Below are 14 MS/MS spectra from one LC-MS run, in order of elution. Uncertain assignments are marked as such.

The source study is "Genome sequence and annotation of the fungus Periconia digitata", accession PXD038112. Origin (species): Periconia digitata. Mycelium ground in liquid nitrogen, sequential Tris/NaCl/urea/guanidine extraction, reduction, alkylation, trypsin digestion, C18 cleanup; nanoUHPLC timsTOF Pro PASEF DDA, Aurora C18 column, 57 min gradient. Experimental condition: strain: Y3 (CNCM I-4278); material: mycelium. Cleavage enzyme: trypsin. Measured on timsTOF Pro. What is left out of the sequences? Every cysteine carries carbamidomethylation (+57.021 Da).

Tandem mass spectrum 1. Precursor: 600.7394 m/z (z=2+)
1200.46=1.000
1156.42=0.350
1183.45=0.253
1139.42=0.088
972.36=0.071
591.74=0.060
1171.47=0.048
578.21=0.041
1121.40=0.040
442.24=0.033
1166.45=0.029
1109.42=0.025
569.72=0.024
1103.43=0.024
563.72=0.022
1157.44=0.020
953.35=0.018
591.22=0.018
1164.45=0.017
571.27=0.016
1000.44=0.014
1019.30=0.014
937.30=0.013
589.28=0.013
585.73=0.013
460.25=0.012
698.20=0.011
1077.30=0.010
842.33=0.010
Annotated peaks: 442.24 (y4-H2O); 460.25 (y4); 571.27 (y5-H2O); 589.28 (y5); 591.74 (prec-H2O^2+); 953.35 (y8-H2O); 1200.46 (prec)
Assignment: TQESLEEGVR with an iron(III) ion in place of three protons (+52.911 Da) (unlocalised)
Reliability: 0.40

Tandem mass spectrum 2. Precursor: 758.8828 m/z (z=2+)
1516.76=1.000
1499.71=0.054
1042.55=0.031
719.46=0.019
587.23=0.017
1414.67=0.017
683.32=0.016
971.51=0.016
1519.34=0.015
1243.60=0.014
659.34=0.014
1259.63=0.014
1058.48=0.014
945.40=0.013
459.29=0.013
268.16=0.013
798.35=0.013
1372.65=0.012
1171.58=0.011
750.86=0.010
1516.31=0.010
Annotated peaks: 459.29 (y4); 659.34 (y12^2+); 683.32 (b7); 719.46 (y6); 798.35 (b8); 945.40 (b9); 971.51 (y8); 1042.55 (y9); 1058.48 (b10); 1171.58 (b11); 1516.76 (prec)
Assignment: AQSSTAHDFIIAQK
Reliability: 0.90

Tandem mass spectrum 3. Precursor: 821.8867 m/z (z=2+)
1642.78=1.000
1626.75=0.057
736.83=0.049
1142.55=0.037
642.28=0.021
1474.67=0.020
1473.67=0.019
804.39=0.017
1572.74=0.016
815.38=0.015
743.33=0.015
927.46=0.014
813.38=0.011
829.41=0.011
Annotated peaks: 642.28 (y5); 736.83 (y13^2+); 743.33 (y6); 813.38 (prec-NH3^2+); 829.41 (b8); 927.46 (y8); 1142.55 (y10); 1642.78 (prec)
Assignment: AVGCITNLATHEDNK
Reliability: 0.90

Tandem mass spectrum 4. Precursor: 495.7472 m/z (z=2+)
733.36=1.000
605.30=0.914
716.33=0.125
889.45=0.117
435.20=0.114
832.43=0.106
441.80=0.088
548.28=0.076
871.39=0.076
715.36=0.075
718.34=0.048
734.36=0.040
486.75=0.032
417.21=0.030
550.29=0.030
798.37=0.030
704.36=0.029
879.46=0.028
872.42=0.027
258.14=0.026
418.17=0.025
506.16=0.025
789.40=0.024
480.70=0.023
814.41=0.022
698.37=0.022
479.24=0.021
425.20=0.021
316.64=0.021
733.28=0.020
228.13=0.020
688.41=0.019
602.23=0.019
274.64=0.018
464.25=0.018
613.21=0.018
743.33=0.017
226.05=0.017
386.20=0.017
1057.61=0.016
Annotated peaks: 258.14 (b3); 274.64 (y4^2+); 386.20 (b4); 418.17 (y3-NH3); 425.20 (b5-H2O); 435.20 (y3); 486.75 (prec-H2O^2+); 548.28 (y4); 605.30 (y5); 715.36 (y6-H2O); 716.33 (y6-NH3); 733.36 (y6); 798.37 (b8-H2O); 814.41 (y7-H2O); 832.43 (y7); 872.42 (y8-NH3); 889.45 (y8)
Assignment: TGVQGLMER
Reliability: 0.99

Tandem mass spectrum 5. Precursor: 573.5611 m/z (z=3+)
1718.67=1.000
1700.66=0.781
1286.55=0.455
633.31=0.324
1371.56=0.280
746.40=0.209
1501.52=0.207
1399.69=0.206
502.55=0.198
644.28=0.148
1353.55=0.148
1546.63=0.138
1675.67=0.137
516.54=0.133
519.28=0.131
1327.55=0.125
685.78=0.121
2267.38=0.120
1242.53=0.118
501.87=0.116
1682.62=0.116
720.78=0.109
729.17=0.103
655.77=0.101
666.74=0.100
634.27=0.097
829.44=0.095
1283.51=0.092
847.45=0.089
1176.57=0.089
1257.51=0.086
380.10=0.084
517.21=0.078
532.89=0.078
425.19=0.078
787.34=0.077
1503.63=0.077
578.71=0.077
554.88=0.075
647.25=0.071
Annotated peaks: 519.28 (y5); 633.31 (y6); 746.40 (y7); 829.44 (y8-H2O); 847.45 (y8); 1286.55 (y12); 1501.52 (b14); 1546.63 (y14); 1718.67 (prec)
Assignment: GDMEGETVTINTEAAK, carrying an iron(III) ion in place of three protons (+52.911 Da) at an undetermined site
Reliability: 0.40

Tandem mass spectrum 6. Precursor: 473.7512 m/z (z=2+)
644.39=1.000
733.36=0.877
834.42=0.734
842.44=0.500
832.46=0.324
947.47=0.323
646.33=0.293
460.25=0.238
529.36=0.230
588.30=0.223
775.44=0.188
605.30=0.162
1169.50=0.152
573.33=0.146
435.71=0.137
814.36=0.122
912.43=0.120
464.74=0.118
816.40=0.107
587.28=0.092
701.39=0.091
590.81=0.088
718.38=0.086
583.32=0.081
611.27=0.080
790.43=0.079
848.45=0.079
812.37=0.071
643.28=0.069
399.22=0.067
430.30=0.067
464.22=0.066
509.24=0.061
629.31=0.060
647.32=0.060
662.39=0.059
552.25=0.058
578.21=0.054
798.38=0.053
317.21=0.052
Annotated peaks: 317.21 (y3); 399.22 (internal DVLA); 430.30 (y4); 464.74 (prec-H2O^2+); 529.36 (y5); 644.39 (y6); 775.44 (y7); 832.46 (y8)
Assignment: NGMDVLAVK
Reliability: 0.99

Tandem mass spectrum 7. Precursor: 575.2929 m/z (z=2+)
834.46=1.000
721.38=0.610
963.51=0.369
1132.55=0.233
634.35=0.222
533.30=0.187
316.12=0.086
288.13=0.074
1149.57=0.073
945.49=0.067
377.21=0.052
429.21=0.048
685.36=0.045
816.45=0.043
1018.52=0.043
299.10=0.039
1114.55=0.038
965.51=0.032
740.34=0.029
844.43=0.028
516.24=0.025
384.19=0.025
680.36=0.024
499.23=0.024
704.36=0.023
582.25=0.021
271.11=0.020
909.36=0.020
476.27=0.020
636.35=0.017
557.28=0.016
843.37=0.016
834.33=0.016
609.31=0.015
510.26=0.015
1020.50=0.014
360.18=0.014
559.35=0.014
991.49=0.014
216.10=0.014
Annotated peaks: 288.13 (a2); 316.12 (b2); 360.18 (y3-NH3); 377.21 (y3); 429.21 (b3); 476.27 (y4); 516.24 (b4); 533.30 (y5); 634.35 (y6); 721.38 (y7); 816.45 (y8-H2O); 834.46 (y8); 945.49 (y9-H2O); 963.51 (y9)
Assignment: WELSTGVTTR
Reliability: 0.99

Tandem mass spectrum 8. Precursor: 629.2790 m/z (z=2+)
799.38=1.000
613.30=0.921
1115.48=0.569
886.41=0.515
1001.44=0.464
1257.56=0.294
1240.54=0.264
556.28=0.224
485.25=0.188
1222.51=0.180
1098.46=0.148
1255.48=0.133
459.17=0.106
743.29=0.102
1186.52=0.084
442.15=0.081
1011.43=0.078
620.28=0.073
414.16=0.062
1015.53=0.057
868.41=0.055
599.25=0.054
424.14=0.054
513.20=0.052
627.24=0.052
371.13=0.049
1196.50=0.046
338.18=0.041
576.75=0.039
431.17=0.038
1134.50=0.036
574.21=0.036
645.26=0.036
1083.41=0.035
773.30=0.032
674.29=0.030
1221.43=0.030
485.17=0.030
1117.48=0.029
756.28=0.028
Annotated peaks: 338.18 (y2); 442.15 (b5-NH3); 459.17 (b5); 485.25 (y3); 556.28 (y4); 613.30 (y5); 620.28 (prec-H2O^2+); 627.24 (b6-H2O); 645.26 (b6); 756.28 (b8-NH3); 799.38 (y6); 868.41 (y7-H2O); 886.41 (y7); 1001.44 (y8); 1098.46 (y9-NH3); 1115.48 (y9); 1186.52 (y10); 1257.56 (prec)
Assignment: AANDSWGAFYR
Reliability: 0.99

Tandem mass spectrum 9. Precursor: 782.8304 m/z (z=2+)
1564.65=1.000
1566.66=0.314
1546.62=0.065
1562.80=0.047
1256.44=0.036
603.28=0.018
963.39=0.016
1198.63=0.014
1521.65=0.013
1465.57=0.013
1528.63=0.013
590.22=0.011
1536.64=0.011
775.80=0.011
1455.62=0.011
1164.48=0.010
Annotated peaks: 603.28 (y5); 1465.57 (y12); 1564.65 (prec)
Assignment: VPIPEEMIPEDSR with an iron(III) ion in place of three protons (+52.911 Da); the site is not settled
Reliability: 0.30

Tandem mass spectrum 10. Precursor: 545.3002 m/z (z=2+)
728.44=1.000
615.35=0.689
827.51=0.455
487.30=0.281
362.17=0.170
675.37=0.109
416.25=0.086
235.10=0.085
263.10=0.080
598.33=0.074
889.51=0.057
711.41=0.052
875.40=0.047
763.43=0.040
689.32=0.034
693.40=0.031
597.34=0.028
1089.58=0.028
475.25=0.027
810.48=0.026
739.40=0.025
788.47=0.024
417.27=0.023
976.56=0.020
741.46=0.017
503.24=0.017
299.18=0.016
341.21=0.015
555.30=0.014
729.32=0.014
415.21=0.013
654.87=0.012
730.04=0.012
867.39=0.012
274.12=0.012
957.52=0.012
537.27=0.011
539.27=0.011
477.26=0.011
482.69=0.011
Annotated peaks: 235.10 (a2); 263.10 (b2); 362.17 (b3); 416.25 (y4); 475.25 (b4); 487.30 (y5); 598.33 (y6-NH3); 615.35 (y6); 711.41 (y7-NH3); 728.44 (y7); 810.48 (y8-NH3); 827.51 (y8)
Assignment: DFVLQAGALR
Reliability: 0.90

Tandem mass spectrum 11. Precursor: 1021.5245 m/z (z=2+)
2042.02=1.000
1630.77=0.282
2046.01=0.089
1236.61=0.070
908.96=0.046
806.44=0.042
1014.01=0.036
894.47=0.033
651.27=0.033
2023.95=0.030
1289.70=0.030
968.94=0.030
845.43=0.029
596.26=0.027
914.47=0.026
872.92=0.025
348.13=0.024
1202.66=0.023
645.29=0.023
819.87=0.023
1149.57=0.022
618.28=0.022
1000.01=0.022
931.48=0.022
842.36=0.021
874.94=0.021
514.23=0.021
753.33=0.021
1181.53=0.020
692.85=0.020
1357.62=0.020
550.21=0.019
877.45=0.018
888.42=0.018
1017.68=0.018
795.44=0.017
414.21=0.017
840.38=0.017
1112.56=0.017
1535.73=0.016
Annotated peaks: 753.33 (y7); 806.44 (b8); 840.38 (y8); 872.92 (y17^2+); 1149.57 (y11); 1202.66 (b12); 1236.61 (y12); 1289.70 (b13); 1630.77 (y16)
Assignment: ILANPPEASPVLSGDDATFK
Reliability: 0.90

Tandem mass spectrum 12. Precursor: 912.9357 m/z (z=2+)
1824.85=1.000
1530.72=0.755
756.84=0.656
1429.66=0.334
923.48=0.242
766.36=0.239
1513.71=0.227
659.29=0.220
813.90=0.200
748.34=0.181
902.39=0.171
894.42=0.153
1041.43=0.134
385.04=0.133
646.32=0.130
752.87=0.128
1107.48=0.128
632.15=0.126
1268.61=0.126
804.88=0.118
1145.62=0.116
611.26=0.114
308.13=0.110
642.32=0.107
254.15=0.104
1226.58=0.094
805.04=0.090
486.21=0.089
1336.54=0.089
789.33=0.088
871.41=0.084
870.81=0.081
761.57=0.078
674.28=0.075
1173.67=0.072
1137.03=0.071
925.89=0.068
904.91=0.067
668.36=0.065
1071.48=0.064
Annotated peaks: 308.13 (b3-H2O); 486.21 (internal HAYN); 674.28 (b6); 756.84 (b15-H2O^2+); 789.33 (b7); 813.90 (b16-NH3^2+); 902.39 (b8); 923.48 (y9); 1429.66 (b14); 1513.71 (b15-NH3); 1530.72 (b15)
Assignment: TSHAYNDIANTAGLTLY
Reliability: 0.80

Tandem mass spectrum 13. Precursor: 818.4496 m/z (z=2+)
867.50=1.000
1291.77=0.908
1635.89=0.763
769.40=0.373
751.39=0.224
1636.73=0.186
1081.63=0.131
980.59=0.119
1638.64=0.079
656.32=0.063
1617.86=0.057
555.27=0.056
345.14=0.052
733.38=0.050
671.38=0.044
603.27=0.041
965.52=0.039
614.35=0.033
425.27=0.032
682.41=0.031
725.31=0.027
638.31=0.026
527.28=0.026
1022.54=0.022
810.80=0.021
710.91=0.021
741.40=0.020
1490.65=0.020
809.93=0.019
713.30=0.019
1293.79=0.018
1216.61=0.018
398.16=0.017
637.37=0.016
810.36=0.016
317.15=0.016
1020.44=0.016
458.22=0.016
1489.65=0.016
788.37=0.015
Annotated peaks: 345.14 (b4); 527.28 (a6); 555.27 (b6); 614.35 (y6); 638.31 (b7-H2O); 656.32 (b7); 671.38 (y7); 751.39 (b8-H2O); 769.40 (b8); 809.93 (prec-NH3^2+); 867.50 (y9); 965.52 (b10); 980.59 (y10); 1022.54 (b11); 1081.63 (y11); 1291.77 (y13); 1635.89 (prec)
Assignment: DTGAPITIPVGPATLGR
Reliability: 0.90

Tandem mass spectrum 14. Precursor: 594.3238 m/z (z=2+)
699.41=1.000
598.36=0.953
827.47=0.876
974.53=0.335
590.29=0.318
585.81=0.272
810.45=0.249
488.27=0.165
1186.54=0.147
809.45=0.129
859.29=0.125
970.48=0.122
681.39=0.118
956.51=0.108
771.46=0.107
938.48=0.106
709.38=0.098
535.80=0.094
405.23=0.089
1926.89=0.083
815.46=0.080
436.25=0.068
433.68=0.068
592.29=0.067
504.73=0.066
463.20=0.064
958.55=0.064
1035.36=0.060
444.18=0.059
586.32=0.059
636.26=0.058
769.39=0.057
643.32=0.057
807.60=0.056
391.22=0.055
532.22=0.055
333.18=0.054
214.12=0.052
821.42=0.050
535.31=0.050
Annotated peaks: 405.23 (y8-H2O^2+); 535.31 (y10-H2O^2+); 535.80 (y10-NH3^2+); 585.81 (prec-NH3^2+); 590.29 (b5); 598.36 (y6); 699.41 (y7); 809.45 (y8-H2O); 827.47 (y8); 956.51 (b9); 974.53 (y9)
Assignment: [Carbamyl]-GLFQTPIGVGR
Reliability: 0.85